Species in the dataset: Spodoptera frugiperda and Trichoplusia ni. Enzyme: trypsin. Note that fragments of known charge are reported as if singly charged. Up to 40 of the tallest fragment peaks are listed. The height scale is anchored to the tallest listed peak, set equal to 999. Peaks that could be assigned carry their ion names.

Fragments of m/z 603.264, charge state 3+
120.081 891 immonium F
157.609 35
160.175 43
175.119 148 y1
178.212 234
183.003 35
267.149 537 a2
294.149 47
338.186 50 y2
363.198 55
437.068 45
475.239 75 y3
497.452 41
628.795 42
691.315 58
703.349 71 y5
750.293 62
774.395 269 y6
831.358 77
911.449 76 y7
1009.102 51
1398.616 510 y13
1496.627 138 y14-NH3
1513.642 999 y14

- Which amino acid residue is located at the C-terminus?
  Arginine, written R.

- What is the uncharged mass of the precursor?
  The m/z less the proton mass (1.00728), all multiplied by 3, is 1806.770 Da.

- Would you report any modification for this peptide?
  No, none to report.

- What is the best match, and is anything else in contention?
  FFDGSGGNDHAVEHYR, firm

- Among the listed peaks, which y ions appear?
  y1, y2, y3, y5, y6, y7, y13 and y14.

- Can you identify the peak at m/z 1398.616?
  The peak at m/z 1398.616 comes from y13, that is, the last 13 residues (GSGGNDHAVEHYR), charge 1+.

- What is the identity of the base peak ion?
  At m/z 1513.642 the ion is y14, which denotes the last 14 residues (DGSGGNDHAVEHYR), charge 1+.

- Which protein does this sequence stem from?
  Ubiquitin carboxyl-terminal hydrolase (SFRICE_000703, A0A2H1VSJ8, Spodoptera frugiperda), residues 220 to 235; it is shared, with other genes numbering 2.